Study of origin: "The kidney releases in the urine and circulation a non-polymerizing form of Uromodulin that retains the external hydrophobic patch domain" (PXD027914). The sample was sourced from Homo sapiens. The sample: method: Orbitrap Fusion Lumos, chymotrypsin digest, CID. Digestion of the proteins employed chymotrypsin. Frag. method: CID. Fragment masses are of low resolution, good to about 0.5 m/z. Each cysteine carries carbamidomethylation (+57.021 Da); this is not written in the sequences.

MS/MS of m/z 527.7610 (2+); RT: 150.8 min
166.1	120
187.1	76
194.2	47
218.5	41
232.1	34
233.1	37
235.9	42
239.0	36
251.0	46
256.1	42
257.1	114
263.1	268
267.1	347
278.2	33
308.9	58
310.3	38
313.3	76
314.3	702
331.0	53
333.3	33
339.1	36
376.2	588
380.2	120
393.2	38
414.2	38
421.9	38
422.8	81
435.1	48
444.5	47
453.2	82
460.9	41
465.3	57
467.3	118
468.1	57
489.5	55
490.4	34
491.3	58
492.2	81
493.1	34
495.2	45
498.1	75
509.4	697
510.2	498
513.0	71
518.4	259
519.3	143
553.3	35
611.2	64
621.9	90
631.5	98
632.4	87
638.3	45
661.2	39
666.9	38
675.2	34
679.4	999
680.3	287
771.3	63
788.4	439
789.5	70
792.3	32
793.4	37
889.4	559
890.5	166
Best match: DFLPDSITF [very high]
Modified residues: none
Calculated monoisotopic mass: 1053.5019 Da
Share of listed intensity explained: 47%
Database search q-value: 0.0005
Neutral mass: 1053.507 Da
Specificity: one end was not made by the enzyme
Annotation: y6 (679.4) | b3 (376.2) | b8 (889.4) | b7 (788.4) | y2 (267.1) | y6 13C (680.3) | b2 (263.1) | b8 13C (890.5) | y3 (380.2) | y1 (166.1) | y4 (467.3) | b7 13C (789.5) | y6-H2O (661.2) | b6 (675.2) | y7 (792.3)